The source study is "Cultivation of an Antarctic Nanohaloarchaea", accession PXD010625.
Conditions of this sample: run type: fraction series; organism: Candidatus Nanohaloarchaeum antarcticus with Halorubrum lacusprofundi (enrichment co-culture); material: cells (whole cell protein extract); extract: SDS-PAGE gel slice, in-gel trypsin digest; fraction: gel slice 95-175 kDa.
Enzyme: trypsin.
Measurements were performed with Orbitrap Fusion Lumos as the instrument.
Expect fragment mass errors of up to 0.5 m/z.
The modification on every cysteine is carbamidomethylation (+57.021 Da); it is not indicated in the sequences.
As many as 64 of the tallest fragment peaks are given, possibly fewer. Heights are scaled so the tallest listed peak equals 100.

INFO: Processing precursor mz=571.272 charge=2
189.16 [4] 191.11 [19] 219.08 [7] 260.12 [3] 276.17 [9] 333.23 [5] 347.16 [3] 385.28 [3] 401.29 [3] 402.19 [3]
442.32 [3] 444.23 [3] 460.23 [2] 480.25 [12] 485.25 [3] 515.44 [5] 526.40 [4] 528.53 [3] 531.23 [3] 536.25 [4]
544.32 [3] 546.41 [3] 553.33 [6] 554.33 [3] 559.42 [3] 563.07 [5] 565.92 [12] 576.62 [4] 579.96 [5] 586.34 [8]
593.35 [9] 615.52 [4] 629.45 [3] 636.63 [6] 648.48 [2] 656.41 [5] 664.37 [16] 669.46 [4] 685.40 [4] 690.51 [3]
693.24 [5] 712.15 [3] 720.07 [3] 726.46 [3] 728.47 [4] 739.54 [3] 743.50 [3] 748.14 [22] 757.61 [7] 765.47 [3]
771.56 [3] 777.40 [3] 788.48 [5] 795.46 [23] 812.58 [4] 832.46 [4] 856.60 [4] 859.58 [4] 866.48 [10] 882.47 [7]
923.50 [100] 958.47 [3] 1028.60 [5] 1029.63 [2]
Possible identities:
#1 SMGAMALFGEK (very strong, 99%)
Chemical formula: C49H80N12O15S2 | Calculated mass: 1140.5308 Da | Intensity explained: 50% | Observed mass: 1140.529 Da | Order not shown by the fragments: S1-M2, G9-K11
Assigned peaks: {"y3": 333.23, "y4": 480.25, "y5": 593.35, "y6": 664.37, "y7": 795.46, "y8": 866.48, "y9": 923.50, "b2": 219.08, "b4": 347.16, "y7-H2O": 777.40, "b5-H2O": 460.23, "b6-H2O": 531.23, "a2": 191.11, "b3 or y2": 276.17}